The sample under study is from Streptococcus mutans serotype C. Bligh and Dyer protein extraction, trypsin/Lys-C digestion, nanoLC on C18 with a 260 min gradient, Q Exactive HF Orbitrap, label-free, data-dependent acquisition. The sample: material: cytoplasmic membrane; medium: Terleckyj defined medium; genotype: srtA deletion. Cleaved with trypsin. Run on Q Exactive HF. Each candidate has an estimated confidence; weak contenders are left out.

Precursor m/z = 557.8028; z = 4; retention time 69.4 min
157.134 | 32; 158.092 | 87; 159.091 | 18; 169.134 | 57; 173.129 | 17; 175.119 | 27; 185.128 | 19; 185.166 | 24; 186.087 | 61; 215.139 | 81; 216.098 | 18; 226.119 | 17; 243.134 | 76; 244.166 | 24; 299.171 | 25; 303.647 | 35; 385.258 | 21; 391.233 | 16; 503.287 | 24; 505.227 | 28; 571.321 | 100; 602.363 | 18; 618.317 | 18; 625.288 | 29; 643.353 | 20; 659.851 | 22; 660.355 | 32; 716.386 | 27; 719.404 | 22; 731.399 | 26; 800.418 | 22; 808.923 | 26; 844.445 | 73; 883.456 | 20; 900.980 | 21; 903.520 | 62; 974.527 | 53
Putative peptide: NALELANALSEKDKEVQSLR - near certain, 99%
Modifications: none
Elemental formula: C94H162N28O34
Theoretical neutral mass: 2227.1808 Da
Precursor mass error: +0.6 ppm
Share of listed intensity explained: 42%
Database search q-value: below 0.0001
From protein: Serine/threonine-protein kinase MRCK beta (SMU_1158c, Q8DU01)
Fragment matches: a2 at 158.092 | y1 at 175.119 | b2 at 186.087 | b3 at 299.171 | y4 at 503.287 | y5 at 602.363 | y11(2+) at 659.851 | y11(2+)+i at 660.355 | y12(2+) at 716.386 | y6 at 731.399 | y14-NH3(2+) at 800.418 | y14(2+) at 808.923 | y15(2+) at 844.445 | y16(2+) at 900.980 | y8 at 974.527